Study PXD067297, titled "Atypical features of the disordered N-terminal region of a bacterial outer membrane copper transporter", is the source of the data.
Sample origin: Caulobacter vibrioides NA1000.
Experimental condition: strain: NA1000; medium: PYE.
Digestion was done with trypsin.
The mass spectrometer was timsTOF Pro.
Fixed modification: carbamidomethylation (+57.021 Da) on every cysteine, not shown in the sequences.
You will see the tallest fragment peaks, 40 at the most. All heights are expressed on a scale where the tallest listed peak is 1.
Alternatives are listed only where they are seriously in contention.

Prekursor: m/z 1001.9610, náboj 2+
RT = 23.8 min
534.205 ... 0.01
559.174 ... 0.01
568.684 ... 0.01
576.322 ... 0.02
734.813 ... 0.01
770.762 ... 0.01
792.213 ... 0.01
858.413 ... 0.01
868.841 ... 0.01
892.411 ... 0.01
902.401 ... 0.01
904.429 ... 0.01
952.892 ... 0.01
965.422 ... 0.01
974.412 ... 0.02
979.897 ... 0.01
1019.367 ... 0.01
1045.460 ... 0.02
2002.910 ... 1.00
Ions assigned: y10 = 974.412, y11 = 1045.460, p = 2002.910
Best match: LSGDAYHITAPSEDGEGGAR
Assignment confidence: 60%